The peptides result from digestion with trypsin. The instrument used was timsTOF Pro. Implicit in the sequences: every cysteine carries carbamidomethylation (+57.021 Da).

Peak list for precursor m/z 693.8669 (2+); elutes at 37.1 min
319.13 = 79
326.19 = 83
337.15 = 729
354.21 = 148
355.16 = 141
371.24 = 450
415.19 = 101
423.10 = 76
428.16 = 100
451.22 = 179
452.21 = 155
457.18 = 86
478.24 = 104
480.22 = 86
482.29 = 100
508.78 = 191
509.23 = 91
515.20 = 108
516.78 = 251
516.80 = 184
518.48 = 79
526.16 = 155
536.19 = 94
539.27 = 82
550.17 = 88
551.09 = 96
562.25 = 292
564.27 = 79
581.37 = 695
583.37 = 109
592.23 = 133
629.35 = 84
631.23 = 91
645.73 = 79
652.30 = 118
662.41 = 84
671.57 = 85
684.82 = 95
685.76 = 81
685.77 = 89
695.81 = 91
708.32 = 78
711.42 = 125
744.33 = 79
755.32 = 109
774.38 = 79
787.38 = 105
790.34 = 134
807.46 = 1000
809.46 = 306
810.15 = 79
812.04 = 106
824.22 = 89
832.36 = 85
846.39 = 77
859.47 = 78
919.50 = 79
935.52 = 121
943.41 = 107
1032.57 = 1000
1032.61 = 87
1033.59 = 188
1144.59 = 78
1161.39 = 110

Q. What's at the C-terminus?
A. It is arginine (R).

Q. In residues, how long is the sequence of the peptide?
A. Length: 12 residues.

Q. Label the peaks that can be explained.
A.
y3 +PVR	371.24
y5 +PI	581.37
y7 +PE	807.46
y8 +Q	935.52
y9 +P	1032.57
y9 2+	516.78
b3 +EPQ	355.16
b4 +P	452.21
y3-NH3	354.21
b3-H2O	337.15
b5-H2O	562.25

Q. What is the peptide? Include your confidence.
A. EPQPQPEPIPVR
Certainty: secure, 99%
Alternative assignments: n/a

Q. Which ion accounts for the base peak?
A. The signal at m/z 1032.57 corresponds to y9, namely the last 9 residues (PQPEPIPVR), charge 1+.

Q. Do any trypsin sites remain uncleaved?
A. Missed cleavages: none.